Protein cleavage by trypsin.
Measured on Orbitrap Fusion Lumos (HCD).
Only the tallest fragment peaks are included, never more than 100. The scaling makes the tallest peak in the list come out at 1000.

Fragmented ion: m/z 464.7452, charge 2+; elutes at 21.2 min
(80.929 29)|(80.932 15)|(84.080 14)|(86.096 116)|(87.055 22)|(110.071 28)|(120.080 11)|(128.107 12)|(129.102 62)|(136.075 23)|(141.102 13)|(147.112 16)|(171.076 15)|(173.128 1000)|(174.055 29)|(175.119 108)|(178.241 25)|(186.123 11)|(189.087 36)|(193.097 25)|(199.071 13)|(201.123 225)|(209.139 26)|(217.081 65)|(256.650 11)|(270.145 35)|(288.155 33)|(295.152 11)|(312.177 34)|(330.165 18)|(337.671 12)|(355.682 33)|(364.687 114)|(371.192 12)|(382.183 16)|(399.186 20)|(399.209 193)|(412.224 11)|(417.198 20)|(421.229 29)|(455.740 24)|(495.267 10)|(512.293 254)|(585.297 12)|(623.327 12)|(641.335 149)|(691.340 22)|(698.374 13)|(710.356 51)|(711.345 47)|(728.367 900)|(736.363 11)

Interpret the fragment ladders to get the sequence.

Neutral precursor mass: 927.476 Da, from m/z 464.7452 at charge 2+.

y series, C-terminal end first, starting from the mass of water plus a proton (19.018):
y1 175.119: +156.101 = R
y2 312.177: +137.058 = H
y3 399.209: +87.032 = S
y4 512.293: +113.084 = L/I
y5 641.335: +129.042 = E
y6 728.367: +87.032 = S
From the final y ion to the whole peptide (MH+): 200.12 = possibly L/I + S, or T + V

b series, read from the N-terminus, starting from a proton (1.007):
b2 201.123: +200.116 = possibly L/I + S, or T + V
b3 288.155: +87.032 = S
b4 417.198: +129.043 = E

That gives {200.116}SELSHR; these steps do not settle the rest. L is written for L/I.

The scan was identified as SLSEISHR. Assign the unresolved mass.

SL accounts for the 200.116 gap (calc. 200.116).
The whole peptide comes to 927.477 Da, against 927.476 measured.

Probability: 99%
Peak identities:
| m/z | ion |
|---|---|
| 86.096 | Imm-L/I |
| 110.071 | Imm-H |
| 173.128 | a2 |
| 175.119 | y1 |
| 189.087 | int(SE-CO) |
| 199.071 | int(SE-H2O) |
| 201.123 | b2 |
| 217.081 | int(SE) |
| 256.650 | y4++ |
| 270.145 | b3-H2O |
| 288.155 | b3 |
| 295.152 | y2-NH3 |
| 312.177 | y2 |
| 330.165 | int(LSE) |
| 355.682 | y6-H2O++ |
| 364.687 | y6++ |
| 382.183 | y3-NH3 |
| 399.186 | b4-H2O |
| 399.209 | y3 |
| 412.224 | y7-H2O++ |
| 417.198 | b4 |
| 421.229 | y7++ |
| 455.740 | parent-H2O++ |
| 495.267 | y4-NH3 |
| 512.293 | y4 |
| 623.327 | y5-H2O |
| 641.335 | y5 |
| 710.356 | y6-H2O |
| 711.345 | y6-NH3 |
| 728.367 | y6 |
| 736.363 | b7-H2O |